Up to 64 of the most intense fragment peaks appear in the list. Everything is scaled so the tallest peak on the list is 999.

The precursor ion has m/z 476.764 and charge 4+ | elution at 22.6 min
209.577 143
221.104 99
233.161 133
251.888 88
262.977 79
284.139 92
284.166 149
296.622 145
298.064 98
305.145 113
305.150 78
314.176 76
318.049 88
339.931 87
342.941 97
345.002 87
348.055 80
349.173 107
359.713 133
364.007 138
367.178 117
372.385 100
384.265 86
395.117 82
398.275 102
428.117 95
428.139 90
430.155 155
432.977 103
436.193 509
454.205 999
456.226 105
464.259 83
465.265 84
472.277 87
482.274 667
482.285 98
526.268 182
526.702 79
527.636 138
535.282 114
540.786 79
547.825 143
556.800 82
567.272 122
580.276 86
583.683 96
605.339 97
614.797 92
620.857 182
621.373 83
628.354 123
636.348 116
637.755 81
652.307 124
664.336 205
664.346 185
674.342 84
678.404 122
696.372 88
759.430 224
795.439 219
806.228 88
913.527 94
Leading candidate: HTQSPIFLGKVVDPTHK [0.90]
Modified residues: none
Theoretical neutral mass: 1903.0316 Da
Matched intensity: 39%
Cleavages seen: 6 of 16
Protein match: Alpha-1-antitrypsin 1-1 (Serpina1a, P07758)
Location: 397-413
Taxon: Mus musculus
Neutral mass: 1903.027 Da
Order not shown by the fragments: H1-Q3, P5-I6, F7-K10, V12-D13, P14-K17
Assigned peaks: [(454.205, "b4"), (482.274, "y4"), (436.193, "b4-H2O"), (795.439, "y7"), (664.346, "b6"), (620.857, "y11 2+"), (367.178, "b3"), (636.348, "a6"), (398.275, "int LGKV"), (221.104, "b2-H2O"), (696.372, "y6"), (384.265, "int GKVV"), (580.276, "y5-NH3"), (464.259, "y4-H2O")]

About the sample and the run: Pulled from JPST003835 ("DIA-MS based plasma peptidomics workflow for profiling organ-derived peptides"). Biological source: Mus musculus. Sample details: material: plasma; extract: endogenous peptide extract. The experiment did not involve protease digestion of the sample. Spectra were acquired on timsTOF HT.